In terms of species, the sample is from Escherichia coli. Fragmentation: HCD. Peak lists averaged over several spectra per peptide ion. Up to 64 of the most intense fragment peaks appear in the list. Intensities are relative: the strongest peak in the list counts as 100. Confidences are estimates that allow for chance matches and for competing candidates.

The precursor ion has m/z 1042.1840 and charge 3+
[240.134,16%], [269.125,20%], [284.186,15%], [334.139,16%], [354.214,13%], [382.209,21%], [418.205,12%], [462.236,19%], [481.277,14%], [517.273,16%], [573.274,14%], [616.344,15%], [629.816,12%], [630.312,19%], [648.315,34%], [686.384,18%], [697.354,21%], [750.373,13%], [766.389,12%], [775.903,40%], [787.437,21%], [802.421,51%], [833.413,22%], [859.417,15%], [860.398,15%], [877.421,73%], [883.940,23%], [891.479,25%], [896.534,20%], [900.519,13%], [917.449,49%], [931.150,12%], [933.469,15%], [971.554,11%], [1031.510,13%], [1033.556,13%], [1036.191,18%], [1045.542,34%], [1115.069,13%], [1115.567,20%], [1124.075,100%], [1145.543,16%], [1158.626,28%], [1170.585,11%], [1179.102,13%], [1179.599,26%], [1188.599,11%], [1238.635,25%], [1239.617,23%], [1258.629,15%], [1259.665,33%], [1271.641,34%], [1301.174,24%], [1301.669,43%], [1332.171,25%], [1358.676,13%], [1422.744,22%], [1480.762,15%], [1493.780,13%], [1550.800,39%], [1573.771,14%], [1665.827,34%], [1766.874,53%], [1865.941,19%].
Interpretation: FGEKWTQPGN[Deamidated]IVTN[Deamidated]GAYTLKDWVVNER
Match probability: 98%
Competing matches: none in contention
Bond coverage: 19 of 26 | Organism: Escherichia coli | Order not fixed by the main ion series: F1-E3, P8-I11, N25-R27
Assigned peaks:
y_3+	418.205
y_4+	517.273
y_5+	616.344
y_6+	802.421
y_7+	917.449
y_8+	1045.542
y_9+	1158.626
y_10+	1259.665
y_11+	1422.744
y_12+	1493.780
y_13+	1550.800
y_13++	775.903
y_14+	1665.827
y_14++	833.413
y_15+	1766.874
y_15++	883.940
y_21++	1188.599
y_23++	1332.171
y_24+++	931.150
b_3+	334.139
b_4+	462.236
b_5+	648.315
b_7+	877.421
b_11++	630.312
b_12+	1358.676
y_20-H2O++	1115.567
y_21-H2O++	1179.599
b_7-H2O+	859.417
b_7-NH3+	860.398
prec-H2O+++	1036.191